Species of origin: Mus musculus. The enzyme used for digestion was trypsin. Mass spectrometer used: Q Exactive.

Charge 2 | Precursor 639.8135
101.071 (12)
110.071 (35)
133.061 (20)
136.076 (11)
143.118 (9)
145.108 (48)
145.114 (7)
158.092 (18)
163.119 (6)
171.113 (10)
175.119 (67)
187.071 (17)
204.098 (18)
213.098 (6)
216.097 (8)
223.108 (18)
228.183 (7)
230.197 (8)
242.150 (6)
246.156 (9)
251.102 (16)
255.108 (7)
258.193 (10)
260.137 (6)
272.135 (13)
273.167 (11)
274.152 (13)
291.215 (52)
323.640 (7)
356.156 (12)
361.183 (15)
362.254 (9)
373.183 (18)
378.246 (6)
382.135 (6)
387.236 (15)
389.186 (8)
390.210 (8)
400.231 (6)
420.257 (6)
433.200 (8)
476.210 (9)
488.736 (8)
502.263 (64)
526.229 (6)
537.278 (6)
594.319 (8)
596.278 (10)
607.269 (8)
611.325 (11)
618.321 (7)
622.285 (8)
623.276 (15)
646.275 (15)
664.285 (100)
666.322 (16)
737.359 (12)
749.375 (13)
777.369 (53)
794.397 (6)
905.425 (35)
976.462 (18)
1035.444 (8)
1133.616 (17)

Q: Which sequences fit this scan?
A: [iTRAQ4plex]-QC[Carbamidomethyl]SSGLQAVAN (0.99)

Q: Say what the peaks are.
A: 101.071: immonium Q, 133.061: y1, 145.108: intact tag, 187.071: y2-NH3, 204.098: y2, 242.150: int. AVA, 273.167: b1, 433.200: b2, 502.263: y5, 607.269: b4, 646.275: b5-H2O, 664.285: b5, 749.375: a6, 777.369: b6, 905.425: b7, 976.462: b8

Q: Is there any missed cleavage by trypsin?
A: No missed cleavages.

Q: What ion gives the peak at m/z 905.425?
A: The signal at m/z 905.425 corresponds to b7, namely the first 7 residues (QCSSGLQ), charge 1+.

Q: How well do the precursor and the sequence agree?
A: The error is -2.5 ppm, given a calculated m/z of 639.8151.